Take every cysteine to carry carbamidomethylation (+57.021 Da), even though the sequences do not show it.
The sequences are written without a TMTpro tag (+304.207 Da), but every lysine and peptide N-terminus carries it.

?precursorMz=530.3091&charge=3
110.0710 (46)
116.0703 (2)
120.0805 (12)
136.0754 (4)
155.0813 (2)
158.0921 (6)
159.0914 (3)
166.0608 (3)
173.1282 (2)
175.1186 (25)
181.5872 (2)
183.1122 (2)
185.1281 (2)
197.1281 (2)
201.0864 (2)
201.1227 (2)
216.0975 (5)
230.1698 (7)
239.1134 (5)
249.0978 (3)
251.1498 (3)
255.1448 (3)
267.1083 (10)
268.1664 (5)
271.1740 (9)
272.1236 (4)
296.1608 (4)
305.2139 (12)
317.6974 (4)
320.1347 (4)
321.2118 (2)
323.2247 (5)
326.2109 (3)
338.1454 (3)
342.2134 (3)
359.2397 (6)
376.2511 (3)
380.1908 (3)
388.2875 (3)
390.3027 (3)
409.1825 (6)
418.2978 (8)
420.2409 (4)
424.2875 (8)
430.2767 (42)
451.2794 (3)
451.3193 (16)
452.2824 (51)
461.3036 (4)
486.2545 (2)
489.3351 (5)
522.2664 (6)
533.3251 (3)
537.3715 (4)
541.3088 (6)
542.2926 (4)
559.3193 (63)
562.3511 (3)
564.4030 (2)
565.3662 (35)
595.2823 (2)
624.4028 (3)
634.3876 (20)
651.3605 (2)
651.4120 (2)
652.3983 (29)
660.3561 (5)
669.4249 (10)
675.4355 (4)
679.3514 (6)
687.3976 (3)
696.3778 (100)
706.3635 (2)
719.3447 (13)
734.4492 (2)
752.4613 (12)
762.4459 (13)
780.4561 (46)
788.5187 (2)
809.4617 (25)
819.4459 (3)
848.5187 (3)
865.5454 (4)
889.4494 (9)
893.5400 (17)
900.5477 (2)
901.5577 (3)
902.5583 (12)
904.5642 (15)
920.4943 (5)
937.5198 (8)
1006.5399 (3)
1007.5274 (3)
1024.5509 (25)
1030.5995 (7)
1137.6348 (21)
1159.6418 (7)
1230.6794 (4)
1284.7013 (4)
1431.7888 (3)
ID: FLSQIHEAALR, probability 99%
PTMs: only the fixed ones
Share of listed intensity explained: 77%
Bond coverage: 10 of 10
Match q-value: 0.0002
Source protein: Myoferlin (Myof, Q69ZN7)
Position in protein: 716-726
Order taken from the database: none
Fragment matches: 110.0710 -> Imm-H, 120.0805 -> Imm-F, 158.0921 -> y1-NH3, 173.1282 -> internal LS-CO, 175.1186 -> y1, 183.1122 -> internal LS-H2O, 185.1281 -> internal AL, 201.0864 -> internal EA, 201.1227 -> internal LS, 216.0975 -> internal SQ, 239.1134 -> internal HE-CO, 249.0978 -> internal HE-H2O, 251.1498 -> internal IH, 267.1083 -> internal HE, 271.1740 -> y2-NH3, 272.1236 -> internal EAA, 305.2139 -> tag ion, 320.1347 -> internal HEA-H2O, 338.1454 -> internal HEA, 342.2134 -> y3-NH3, 359.2397 -> y3, 380.1908 -> internal IHE, 409.1825 -> internal HEAA, 424.2875 -> a1, 430.2767 -> y4, 452.2824 -> b1, 537.3715 -> a2, 541.3088 -> y5-H2O, 542.2926 -> y5-NH3, 559.3193 -> y5, 565.3662 -> b2, 624.4028 -> a3, 634.3876 -> b3-H2O, 651.3605 -> b9^2, 652.3983 -> b3, 679.3514 -> y6-NH3, 696.3778 -> y6, 752.4613 -> a4, 762.4459 -> b4-H2O, 780.4561 -> b4, 809.4617 -> y7, 865.5454 -> a5, 893.5400 -> b5, 920.4943 -> y8-NH3, 937.5198 -> y8, 1006.5399 -> y9-H2O, 1007.5274 -> y9-NH3, 1024.5509 -> y9, 1030.5995 -> b6, 1137.6348 -> y10, 1159.6418 -> b7, 1230.6794 -> b8

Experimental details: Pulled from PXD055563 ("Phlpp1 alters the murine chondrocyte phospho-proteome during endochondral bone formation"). The specimen is from Mus musculus. Experimental condition: material: chondrocytes; extract: total protein (unenriched); fraction: 03. Proteolysis was carried out with trypsin. The data come from Orbitrap Fusion Lumos.